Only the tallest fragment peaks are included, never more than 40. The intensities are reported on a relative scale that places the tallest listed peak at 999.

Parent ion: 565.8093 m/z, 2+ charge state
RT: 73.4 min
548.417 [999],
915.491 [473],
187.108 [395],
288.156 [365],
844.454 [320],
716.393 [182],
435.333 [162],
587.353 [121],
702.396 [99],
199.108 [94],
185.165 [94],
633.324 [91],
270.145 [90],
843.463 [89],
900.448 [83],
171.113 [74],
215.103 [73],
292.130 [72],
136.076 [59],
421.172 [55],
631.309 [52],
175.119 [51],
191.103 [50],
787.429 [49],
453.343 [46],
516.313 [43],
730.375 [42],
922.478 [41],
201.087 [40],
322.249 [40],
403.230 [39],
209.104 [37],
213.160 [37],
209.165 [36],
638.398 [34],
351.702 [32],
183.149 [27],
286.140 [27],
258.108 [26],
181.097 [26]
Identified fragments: 191.103: y2, 288.156: y3, 213.160: b2, 633.324: b5, 730.375: b6, 843.463: b7, 270.145: y3-H2O, 900.448: y8-H2O, 185.165: a2, 421.172: internal YQE, 136.076: immonium Y
Hits:
  LVYQEPIPTA [99%]
PTMs: none
Elemental formula: C53H83N11O16
Theoretical neutral mass: 1129.6019 Da
Precursor error: +1.9 ppm
Intensity explained: 22%
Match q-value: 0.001
Protein: Proteasome subunit alpha type-2 (PSMA2, P25787)
Protein's organism: Homo sapiens
Precursor neutral mass: 1129.604 Da
Residues whose order the peaks leave open: L1-V2, Y3-E5, T9-A10
Likely also present: DVAGAEALLDR/2 at m/z 565.30, with 175.119: y1, 215.103: b2, 286.140: b3, 403.230: y3, 516.313: y4, 587.353: y5, 716.393: y6, 787.429: y7, 844.454: y8, 915.491: y9

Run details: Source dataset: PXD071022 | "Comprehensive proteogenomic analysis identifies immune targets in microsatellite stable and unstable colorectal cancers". This one is from Homo sapiens. Sample details: material: primary tumor tissue (colon); clinical group: colorectal adenocarcinoma; extract: HLA class I peptides (W6/32 immunoprecipitation). These are peptides measured without any protease digest. Recorded on Orbitrap Ascend.